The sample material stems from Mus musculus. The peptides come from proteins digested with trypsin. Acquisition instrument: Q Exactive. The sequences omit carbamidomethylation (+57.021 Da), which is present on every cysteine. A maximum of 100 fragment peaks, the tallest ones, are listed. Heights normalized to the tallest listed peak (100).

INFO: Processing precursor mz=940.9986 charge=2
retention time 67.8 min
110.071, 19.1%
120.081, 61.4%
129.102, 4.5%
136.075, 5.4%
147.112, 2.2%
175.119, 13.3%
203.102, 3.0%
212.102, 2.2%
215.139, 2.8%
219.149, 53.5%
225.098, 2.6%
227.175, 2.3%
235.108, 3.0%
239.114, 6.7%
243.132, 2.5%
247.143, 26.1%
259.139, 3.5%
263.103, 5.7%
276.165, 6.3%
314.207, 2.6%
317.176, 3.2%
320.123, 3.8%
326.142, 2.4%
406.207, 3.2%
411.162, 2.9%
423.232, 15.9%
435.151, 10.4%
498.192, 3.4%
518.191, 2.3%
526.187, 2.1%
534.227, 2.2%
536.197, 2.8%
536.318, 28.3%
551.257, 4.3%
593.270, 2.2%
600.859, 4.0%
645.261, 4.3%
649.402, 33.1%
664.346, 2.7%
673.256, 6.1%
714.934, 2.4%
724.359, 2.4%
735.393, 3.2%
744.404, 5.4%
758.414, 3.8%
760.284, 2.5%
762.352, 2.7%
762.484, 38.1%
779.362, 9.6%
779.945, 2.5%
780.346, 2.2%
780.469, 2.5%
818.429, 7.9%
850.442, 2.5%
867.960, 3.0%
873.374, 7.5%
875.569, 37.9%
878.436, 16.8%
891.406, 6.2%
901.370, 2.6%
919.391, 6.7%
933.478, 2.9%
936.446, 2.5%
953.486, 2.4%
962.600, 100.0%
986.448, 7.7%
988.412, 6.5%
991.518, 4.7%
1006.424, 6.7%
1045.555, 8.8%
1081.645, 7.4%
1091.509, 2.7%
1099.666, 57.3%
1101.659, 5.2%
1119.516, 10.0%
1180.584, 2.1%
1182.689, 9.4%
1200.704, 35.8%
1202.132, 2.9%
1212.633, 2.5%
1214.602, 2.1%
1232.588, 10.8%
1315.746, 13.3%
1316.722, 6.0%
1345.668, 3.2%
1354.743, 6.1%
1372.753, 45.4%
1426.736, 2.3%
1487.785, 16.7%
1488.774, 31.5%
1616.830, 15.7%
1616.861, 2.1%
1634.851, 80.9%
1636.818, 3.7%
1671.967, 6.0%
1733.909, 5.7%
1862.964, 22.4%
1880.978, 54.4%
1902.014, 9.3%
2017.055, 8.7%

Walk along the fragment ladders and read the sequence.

Precursor: m/z 940.9986; charge: 2+; neutral mass: 1879.983 Da.

y ladder (C-terminus first), start = water + proton (19.018):
y1 175.119: +156.101 = R
y2 276.165: +101.046 = T
y3 423.232: +147.067 = F
y4 536.318: +113.086 = L/I
y5 649.402: +113.084 = L/I
y6 762.484: +113.082 = L/I
y7 875.569: +113.085 = L/I
y8 962.600: +87.031 = S
y9 1099.666: +137.066 = H
y10 1200.704: +101.038 = T
y11 1315.746: +115.042 = D
y12 1372.753: +57.007 = G
y13 1487.785: +115.032 = D
y14 1634.851: +147.066 = F
y15 1733.909: +99.058 = V
From the last y ion up to MH+: 147.08 = F

The b-ion series, read from the N-terminus, with a start of 1.007 (one proton):
b2 247.143: +246.136 = a mass that would fit F + V
b? 919.391: +672.248 = an unassigned stretch
b? 1006.424: +87.033 = S
b? 1119.516: +113.092 = L/I
b? 1232.588: +113.072 = L/I
b? 1345.668: +113.080 = L/I

It matches FVFDGDTHSLIILFTR, which is 1879.983 Da by calculation. Note that the steps do not separate L from I.

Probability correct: 99%
Interpreted peaks: immonium H (110.07), immonium F (120.08), y1 (175.12), a2 (219.15), internal HS (225.10), internal LI (227.18), internal FD-CO (235.11), internal TH (239.11), b2 (247.14), y2-NH3 (259.14), internal FD (263.10), y2 (276.17), internal SLI (314.21), internal FDG (320.12), y3-NH3 (406.21), internal GDTH (411.16), y3 (423.23), internal FDGD (435.15), y4 (536.32), b10-H2O++ (551.26), y10++ (600.86), y5 (649.40), y13-H2O++ (735.39), y6 (762.48), y7 (875.57), b8-H2O (901.37), b8 (919.39), y8 (962.60), b9-H2O (988.41), b9 (1006.42), y9-H2O (1081.65), a10 (1091.51), y9 (1099.67), b10 (1119.52), y10-H2O (1182.69), y10 (1200.70), b11 (1232.59), y11 (1315.75), b12 (1345.67), y12-H2O (1354.74), y12 (1372.75), y13 (1487.79), y14-H2O (1616.83), y14 (1634.85), y15 (1733.91), precursor (1880.98)